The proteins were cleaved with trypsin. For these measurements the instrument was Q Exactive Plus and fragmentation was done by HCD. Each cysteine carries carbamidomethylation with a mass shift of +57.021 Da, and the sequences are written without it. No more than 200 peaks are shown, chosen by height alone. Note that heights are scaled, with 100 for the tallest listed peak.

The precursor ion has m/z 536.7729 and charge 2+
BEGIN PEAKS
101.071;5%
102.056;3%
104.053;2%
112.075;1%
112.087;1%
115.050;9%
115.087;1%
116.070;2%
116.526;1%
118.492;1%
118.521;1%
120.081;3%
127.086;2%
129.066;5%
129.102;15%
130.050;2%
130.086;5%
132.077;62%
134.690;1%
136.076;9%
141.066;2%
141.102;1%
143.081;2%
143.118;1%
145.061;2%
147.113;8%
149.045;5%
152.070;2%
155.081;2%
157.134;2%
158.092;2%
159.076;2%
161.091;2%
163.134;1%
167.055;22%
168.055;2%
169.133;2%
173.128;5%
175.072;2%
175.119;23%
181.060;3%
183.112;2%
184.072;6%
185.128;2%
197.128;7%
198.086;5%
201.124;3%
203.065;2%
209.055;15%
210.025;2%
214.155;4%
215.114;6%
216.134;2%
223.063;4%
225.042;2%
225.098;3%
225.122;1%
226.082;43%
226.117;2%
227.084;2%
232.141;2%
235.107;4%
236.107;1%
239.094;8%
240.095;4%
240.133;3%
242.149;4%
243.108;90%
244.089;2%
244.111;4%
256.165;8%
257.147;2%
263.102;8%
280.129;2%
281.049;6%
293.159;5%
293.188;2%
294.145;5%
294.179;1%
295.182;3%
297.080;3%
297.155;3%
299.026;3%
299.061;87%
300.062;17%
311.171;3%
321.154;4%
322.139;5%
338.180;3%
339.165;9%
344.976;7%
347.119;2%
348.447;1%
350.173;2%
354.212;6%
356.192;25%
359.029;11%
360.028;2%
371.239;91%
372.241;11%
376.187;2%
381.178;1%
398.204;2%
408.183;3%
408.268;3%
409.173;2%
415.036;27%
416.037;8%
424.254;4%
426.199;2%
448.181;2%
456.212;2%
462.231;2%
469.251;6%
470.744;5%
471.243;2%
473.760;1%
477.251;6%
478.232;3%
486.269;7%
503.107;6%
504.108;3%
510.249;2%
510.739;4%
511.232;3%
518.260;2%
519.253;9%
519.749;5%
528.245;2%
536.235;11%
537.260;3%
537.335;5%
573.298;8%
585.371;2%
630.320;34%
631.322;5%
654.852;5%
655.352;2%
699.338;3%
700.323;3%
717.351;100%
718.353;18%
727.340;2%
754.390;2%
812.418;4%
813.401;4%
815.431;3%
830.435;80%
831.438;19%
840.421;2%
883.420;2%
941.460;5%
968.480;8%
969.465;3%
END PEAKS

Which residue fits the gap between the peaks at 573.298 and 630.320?
The observed gap, 57.022, agrees with the residue mass of glycine (G), 57.021.

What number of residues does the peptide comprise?
10 residues in total.

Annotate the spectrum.
175.119	y1+ +R
371.239	y3+ +PV
486.269	y4+ +D
573.298	y5+ +S
630.320	y6+ +G
717.351	y7+ +S
830.435	y8+ +L
243.108	b2+ +NQ
356.192	b3+ +L
158.092	y1-NH3+
354.212	y3-NH3+
699.338	y7-H2O+
700.323	y7-NH3+
350.173	y7-H2O++
812.418	y8-H2O+
813.401	y8-NH3+
941.460	y9-NH3+
470.744	y9-H2O++
225.098	b2-H2O+
226.082	b2-NH3+
338.180	b3-H2O+
339.165	b3-NH3+
426.199	b4-NH3+
215.114	a2+
145.061	internal SG
169.133	internal PV-CO
173.128	internal LS-CO
175.072	internal SD-CO
183.112	internal LS-H2O
197.128	internal PV
201.124	internal LS
203.065	internal SD
214.155	internal QL-CO
242.149	internal QL
347.119	internal SGSD
101.071	Imm-Q
112.087	Imm-R-NH3
227.084	b2-NH3+ 13C
244.111	b2+ 13C
372.241	y3+ 13C
471.243	y9-H2O++ 13C
631.322	y6+ 13C
718.353	y7+ 13C
831.438	y8+ 13C

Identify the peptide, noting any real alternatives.
NQLSGSDPVR
Confidence in the match: secure, 99%